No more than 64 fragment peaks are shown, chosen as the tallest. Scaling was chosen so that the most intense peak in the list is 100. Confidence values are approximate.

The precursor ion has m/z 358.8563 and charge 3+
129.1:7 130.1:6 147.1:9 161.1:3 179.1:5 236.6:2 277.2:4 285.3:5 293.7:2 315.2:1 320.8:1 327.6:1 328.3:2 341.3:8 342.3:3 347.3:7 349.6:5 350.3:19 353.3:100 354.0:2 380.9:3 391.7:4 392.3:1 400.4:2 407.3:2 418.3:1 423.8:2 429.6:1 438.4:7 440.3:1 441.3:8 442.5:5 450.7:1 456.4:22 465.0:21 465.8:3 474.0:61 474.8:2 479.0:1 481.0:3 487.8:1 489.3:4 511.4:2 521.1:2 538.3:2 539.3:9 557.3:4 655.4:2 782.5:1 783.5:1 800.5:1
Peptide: KADRDAAAEK
Confidence: secure, 99%
Mods: none; Chemical formula: C43H75N15O17; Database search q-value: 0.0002; Taxon: Clostridioides difficile; Observed mass: 1073.547 Da; Order not shown by the fragments: R4-D5, A8-E9
Ions assigned:
129.1	y(1)-H2O
147.1	y(1)
347.3	y(3)
353.3	parent-H2O^3+
380.9	y(7)^2+
438.4	y(8)^2+
465.0	b(9)^2+ or y(9)-H2O^2+
474.0	y(9)^2+
489.3	y(5)

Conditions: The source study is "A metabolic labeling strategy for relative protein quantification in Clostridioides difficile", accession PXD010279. Organism: Clostridioides difficile 630. Sample conditions: strain: 630Δerm; material: cells; extract: cytosolic protein fraction; medium: brain heart infusion (BHI) complex medium; time: late exponential phase; internal standard: 15N-labelled cells grown on 15N-CDCM. Digestion: trypsin. Which instrument and fragmentation? LTQ Orbitrap Velos and CID. Fragment tolerance: 0.5 m/z.